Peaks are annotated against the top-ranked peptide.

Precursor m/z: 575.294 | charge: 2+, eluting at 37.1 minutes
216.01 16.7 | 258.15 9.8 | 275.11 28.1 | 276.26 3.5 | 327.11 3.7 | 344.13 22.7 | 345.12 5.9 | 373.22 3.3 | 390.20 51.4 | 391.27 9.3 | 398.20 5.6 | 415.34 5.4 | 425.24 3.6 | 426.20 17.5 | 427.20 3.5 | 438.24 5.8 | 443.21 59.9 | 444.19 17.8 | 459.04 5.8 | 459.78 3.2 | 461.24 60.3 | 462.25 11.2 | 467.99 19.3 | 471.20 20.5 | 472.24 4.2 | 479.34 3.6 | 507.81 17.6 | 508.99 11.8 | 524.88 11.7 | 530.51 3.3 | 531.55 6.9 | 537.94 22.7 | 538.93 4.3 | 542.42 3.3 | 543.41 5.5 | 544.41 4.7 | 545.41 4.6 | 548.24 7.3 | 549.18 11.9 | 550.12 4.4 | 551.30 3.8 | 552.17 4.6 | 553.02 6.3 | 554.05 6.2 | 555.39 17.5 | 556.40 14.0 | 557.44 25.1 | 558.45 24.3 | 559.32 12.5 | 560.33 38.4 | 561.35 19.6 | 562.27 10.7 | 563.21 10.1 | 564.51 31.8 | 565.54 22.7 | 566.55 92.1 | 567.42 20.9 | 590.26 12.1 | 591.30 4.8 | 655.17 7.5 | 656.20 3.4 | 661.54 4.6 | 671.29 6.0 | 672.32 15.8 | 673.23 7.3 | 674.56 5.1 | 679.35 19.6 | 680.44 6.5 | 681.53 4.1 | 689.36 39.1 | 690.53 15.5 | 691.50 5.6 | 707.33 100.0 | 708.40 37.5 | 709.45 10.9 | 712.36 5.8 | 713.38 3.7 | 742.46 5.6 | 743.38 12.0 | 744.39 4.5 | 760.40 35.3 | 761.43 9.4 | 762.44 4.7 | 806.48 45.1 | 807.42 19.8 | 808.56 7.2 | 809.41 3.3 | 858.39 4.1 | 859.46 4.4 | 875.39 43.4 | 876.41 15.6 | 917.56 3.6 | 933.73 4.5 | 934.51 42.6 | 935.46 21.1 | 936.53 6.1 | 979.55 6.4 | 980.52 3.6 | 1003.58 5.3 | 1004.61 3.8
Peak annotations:
- 707.33: y6
- 566.55: p-H2O^2+
- 461.24: y4
- 443.21: b4
- 390.20: y3
- 806.48: y7
- 875.39: b8
- 934.51: y8
- 689.36: b6
- 560.33: y5
- 708.40: y6 isotope
- 760.40: b7
- 275.11: y2
- 344.13: b3
- 935.46: y8 isotope
- 807.42: y7 isotope
- 467.99: y8^2+
- 426.20: b4-NH3
- 216.01: b2
- 672.32: b6-NH3
- 876.41: b8 isotope
- 690.53: b6 isotope
- 590.26: b5
- 743.38: b7-NH3
- 524.88: y9^2+
- 462.25: y4 isotope
- 258.15: y2-NH3
- 761.43: b7 isotope
- 391.27: y3 isotope
- 673.23: b6-NH3 isotope
- 671.29: b6-H2O
- 742.46: b7-H2O
- 1003.58: b9
- 591.30: b5 isotope
- 744.39: b7-NH3 isotope
- 858.39: b8-NH3
- 1004.61: b9 isotope
- 327.11: b3-NH3
- 425.24: b4-H2O
- 917.56: y8-NH3
- 427.20: b4-NH3 isotope
- 373.22: y3-NH3
Possible sequences:
  TNQVFVADQK (0.90)
Mods: none; Calculated mass: 1148.5826 Da; Share of listed intensity explained: 64%; Cleavages seen: 9 of 9; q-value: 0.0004

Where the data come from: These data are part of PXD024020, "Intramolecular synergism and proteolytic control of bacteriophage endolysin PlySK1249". The study covers Streptococcus agalactiae FSL S3-026 and Streptococcus dysgalactiae subsp. equisimilis SK1249. Enzyme: trypsin. Low-resolution MS/MS; allow 0.5 m/z on fragment masses.